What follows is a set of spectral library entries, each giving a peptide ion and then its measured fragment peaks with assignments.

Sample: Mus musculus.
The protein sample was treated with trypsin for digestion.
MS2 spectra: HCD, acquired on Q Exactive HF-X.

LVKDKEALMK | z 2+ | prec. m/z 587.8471
84.045: 17 = imm(E-H2O)
84.081: 28 = imm(K-NH3)
86.071: 2
86.097: 35 = imm(L/I)
87.056: 3
87.079: 2
120.081: 39
129.102: 100 = y1-H2O
131.082: 39
147.113: 42 = y1
175.119: 59
185.165: 59 = a2
213.160: 14 = b2
226.154: 12
234.145: 15
242.150: 34
259.091: 11
278.153: 14 = y2
321.165: 7
329.180: 7 = KEA internal
347.229: 24
349.159: 4
355.234: 10
394.194: 4
402.241: 5
407.200: 5
462.270: 6 = y4
473.258: 8 = y8-NH3^2
481.771: 42 = y8^2
531.303: 20 = y9^2
609.326: 25
659.349: 7
664.848: 8
673.411: 9
685.382: 6
708.355: 24
731.432: 10
763.873: 12
772.381: 29
816.427: 11 = y7-H2O
817.410: 5 = y7-NH3
834.440: 21 = y7
845.492: 7
897.526: 4
932.503: 9
933.487: 4
945.484: 5
946.502: 14
962.535: 28 = y8
1000.482: 3
1028.560: 4
1033.544: 6
1061.592: 3 = y9
1079.583: 3
1080.593: 3
1120.575: 3
1217.637: 4
How sure: near certain, 99%

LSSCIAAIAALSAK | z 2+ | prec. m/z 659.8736
91.055: 4
110.072: 43
120.081: 100
129.102: 76 = y1-H2O
136.076: 52
147.113: 37 = y1
173.129: 66 = a2
201.124: 68 = b2
215.140: 13
219.149: 11
229.119: 13
233.165: 11
270.145: 21 = b3-H2O
305.182: 21 = y3
327.203: 12 = AAIA internal
343.203: 14
373.153: 22 = b4-H2O
391.162: 16 = b4
398.240: 11
418.266: 18 = y4
428.199: 6
462.201: 8
476.256: 11
485.275: 6
489.304: 22 = y5
511.325: 5
515.225: 4
533.241: 5
557.271: 4 = b6-H2O
560.342: 41 = y6
632.386: 12
673.424: 30 = y7
701.362: 8
744.463: 50 = y8
775.403: 5
776.411: 5
790.884: 5
815.499: 69 = y9
820.412: 4
846.434: 11
883.455: 6
905.453: 4
914.482: 7
928.589: 17 = y10
929.569: 7
958.576: 4
986.532: 4
1031.588: 10 = y11
1071.641: 5
1118.619: 24 = y12
1205.650: 15 = y13
How sure: near certain, 99%

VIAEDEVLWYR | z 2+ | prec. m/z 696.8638
98.060: 2
120.081: 76
129.102: 84
180.102: 96
183.149: 35
185.165: 100 = a2
187.108: 35
211.144: 23
213.160: 48 = b2
215.103: 62
275.208: 22
276.171: 41
286.140: 20
309.701: 10
338.181: 10 = y2
340.187: 19
342.130: 11
344.197: 23
411.238: 11
422.276: 37
455.215: 11
456.729: 11
472.292: 19
485.282: 10
505.258: 11
524.257: 13 = y3
556.285: 8
564.279: 9
566.289: 9
568.295: 11
618.397: 83
627.320: 20
637.345: 21 = y4
736.412: 13 = y5
760.347: 12
765.468: 26
776.404: 10
797.422: 7
813.383: 29
836.505: 34
865.460: 18 = y6
894.441: 16
912.452: 92
937.519: 22
965.544: 42
980.484: 23 = y7
1009.509: 9
1034.507: 5
1037.540: 6
1078.639: 8
1079.624: 4
1094.579: 5
1109.527: 21 = y8
1131.574: 34
1175.685: 16
1180.562: 84 = y9
1223.622: 4
1251.638: 4
1255.633: 4
1293.646: 4 = y10
1294.673: 3
1322.651: 5
1343.665: 3
1370.660: 4
1371.685: 3
How sure: near certain, 99%